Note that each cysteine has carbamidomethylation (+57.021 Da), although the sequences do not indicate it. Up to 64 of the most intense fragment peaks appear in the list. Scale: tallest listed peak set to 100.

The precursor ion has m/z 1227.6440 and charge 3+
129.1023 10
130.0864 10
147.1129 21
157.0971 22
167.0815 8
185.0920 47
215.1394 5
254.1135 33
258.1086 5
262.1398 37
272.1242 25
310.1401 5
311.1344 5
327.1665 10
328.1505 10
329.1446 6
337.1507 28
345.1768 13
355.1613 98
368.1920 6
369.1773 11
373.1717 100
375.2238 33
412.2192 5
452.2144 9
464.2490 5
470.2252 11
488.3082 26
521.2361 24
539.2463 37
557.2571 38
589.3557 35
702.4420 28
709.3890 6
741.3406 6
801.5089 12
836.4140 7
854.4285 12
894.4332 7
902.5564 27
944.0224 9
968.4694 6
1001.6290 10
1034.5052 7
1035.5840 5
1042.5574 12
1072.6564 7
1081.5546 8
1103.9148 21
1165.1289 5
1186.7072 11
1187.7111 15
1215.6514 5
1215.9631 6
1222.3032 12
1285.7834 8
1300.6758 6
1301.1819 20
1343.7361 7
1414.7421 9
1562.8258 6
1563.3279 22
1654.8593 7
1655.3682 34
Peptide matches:
#1 PSSTPSPSLNLGNTEEAIRDNSQVNAVTVLTLLDK, 99%
Precursor mass error: +5.4 ppm; Share of listed intensity explained: 74%; Bonds covered: 22 of 34; Observed mass: 3679.910 Da; Stretches of unproven order: P1-S2, P7-S8, G12-E16, A17-Q23
Peaks accounted for: 129.1023 y1-H2O; 130.0864 y1-NH3; 147.1129 y1; 157.0971 a2; 167.0815 b2-H2O; 185.0920 b2; 215.1394 internal-LT; 254.1135 b3-H2O; 262.1398 y2; 272.1242 b3; 345.1768 a4; 355.1613 b4-H2O; 369.1773 internal-PSPS; 373.1717 b4; 375.2238 y3; 412.2192 internal-PSLN; 452.2144 b5-H2O; 470.2252 b5; 488.3082 y4; 539.2463 b6-H2O; 557.2571 b6; 589.3557 y5; 702.4420 y6; 741.3406 b8; 801.5089 y7; 836.4140 b9-H2O; 854.4285 b9; 902.5564 y8; 968.4694 b10; 1001.6290 y9; 1035.5840 y19++; 1072.6564 y10; 1081.5546 b11; 1186.7072 y11; 1187.7111 y11 13C; 1285.7834 y12; 1300.6758 y24++; 1562.8258 y29++; 1654.8593 y31++

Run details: The material is from Homo sapiens. Experimental condition: clinical group: histologically normal; time: adult; material: platelets; extract: SDS-PAGE gel protein fractionation; method: gel fractionation, LTQ Orbitrap Velos; fraction: 29. Fragmentation was done with HCD.